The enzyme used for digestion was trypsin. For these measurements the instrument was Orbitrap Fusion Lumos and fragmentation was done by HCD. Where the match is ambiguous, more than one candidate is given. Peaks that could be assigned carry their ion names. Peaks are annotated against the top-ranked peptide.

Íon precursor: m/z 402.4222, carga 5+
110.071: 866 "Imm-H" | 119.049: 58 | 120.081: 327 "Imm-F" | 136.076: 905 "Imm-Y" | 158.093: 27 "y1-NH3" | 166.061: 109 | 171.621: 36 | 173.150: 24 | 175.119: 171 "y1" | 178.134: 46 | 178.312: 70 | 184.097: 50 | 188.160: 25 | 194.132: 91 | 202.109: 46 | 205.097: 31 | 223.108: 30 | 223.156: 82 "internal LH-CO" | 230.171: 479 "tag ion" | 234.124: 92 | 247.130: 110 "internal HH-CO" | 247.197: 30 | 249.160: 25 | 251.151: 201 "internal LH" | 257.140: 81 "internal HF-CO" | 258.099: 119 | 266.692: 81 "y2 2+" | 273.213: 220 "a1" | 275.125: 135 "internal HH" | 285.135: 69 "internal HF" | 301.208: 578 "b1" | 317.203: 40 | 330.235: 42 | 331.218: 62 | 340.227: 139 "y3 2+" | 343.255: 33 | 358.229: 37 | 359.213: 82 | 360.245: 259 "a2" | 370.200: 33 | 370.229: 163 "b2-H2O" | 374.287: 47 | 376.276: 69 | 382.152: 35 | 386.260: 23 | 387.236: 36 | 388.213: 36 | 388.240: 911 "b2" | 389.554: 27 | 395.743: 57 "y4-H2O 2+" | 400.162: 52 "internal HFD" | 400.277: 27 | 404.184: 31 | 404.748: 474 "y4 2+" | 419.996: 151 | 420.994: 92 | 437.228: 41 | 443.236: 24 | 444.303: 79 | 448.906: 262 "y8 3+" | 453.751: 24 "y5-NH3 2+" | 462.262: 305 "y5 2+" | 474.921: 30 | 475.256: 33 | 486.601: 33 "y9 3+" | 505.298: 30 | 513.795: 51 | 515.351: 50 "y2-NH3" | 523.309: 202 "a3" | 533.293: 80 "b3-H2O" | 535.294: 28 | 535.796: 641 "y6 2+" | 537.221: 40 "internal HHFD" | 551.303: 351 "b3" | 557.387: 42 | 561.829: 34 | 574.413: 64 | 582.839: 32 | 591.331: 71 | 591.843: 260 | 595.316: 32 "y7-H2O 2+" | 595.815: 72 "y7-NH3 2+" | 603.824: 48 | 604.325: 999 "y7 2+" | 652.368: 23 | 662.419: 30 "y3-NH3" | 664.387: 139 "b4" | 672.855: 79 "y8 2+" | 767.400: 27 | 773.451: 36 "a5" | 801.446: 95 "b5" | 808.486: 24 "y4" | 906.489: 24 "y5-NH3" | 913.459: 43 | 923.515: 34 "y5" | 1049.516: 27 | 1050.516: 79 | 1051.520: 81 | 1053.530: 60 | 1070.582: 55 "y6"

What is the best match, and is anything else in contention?
(tmt)-ASYLHHFDEFK(tmt)R, probability 0.99

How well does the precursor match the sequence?
The theoretical m/z is 402.4219, which gives an error of +0.7 ppm.

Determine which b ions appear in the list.
b1, b2, b3, b4 and b5.

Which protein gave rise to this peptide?
Mitochondrial outer membrane protein porin 2 (VDAC2, Q9FJX3), residues 184 to 195 (other genes whose proteins hold it: 2).

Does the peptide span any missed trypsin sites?
1; cleavage was missed after K11.